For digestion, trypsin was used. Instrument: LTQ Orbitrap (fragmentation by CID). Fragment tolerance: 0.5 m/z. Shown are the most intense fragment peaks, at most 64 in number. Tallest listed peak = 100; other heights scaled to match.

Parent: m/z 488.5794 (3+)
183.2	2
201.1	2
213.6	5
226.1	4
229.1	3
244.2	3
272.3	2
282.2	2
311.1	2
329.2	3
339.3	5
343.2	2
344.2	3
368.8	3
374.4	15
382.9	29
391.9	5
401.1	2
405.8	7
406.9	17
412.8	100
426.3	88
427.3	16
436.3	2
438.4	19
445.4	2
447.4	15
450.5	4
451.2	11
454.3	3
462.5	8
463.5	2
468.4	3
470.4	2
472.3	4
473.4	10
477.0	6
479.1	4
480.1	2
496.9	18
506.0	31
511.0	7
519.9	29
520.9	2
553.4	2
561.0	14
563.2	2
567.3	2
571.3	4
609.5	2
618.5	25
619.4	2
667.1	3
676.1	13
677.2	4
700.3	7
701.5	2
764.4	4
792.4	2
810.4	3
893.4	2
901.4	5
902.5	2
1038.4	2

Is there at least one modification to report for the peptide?
Nope.

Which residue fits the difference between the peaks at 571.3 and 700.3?
For a gap of 129.0, the match is glutamate (E), with residue mass 129.0.

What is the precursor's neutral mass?
1462.716 Da, which is the difference m/z − 1.00728 multiplied by 3.

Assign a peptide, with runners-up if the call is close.
LDDKVESGGHPGPR
Probability correct: 99%

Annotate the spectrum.
| m/z | ion |
|---|---|
| 329.2 | y3 |
| 426.3 | y4 |
| 213.6 | y4(2+) |
| 563.2 | y5 |
| 339.3 | y7(2+) |
| 764.4 | y8 |
| 382.9 | y8(2+) |
| 893.4 | y9 |
| 447.4 | y9(2+) |
| 496.9 | y10(2+) |
| 561.0 | y11(2+) |
| 618.5 | y12(2+) |
| 412.8 | y12(3+) |
| 676.1 | y13(2+) |
| 229.1 | b2 |
| 344.2 | b3 |
| 472.3 | b4 |
| 571.3 | b5 |
| 700.3 | b6 |
| 901.4 | b9 |
| 1038.4 | b10 |
| 519.9 | b10(2+) |
| 438.4 | y9-H2O(2+) |
| 454.3 | b4-H2O |
| 553.4 | b5-H2O |
| 374.4 | y11(3+) or y8-NH3(2+) |
| 406.9 | y12-H2O(3+) or y12-NH3(3+) |
| 451.2 | b9(2+) or y13(3+) |
| 427.3 | y4 iso1 |
| 701.5 | b6 iso1 |
| 902.5 | b9 iso1 |

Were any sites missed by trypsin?
1, C-terminal to K4.

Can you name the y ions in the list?
y3, y4, y5, y7, y8, y9, y10, y11, y12 and y13.

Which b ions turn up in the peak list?
b2, b3, b4, b5, b6, b9 and b10.

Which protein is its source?
Nitrile-specifier protein 5 (KIW84_010205, A0A9D4YJB3, Pisum sativum), residues 272 to 285.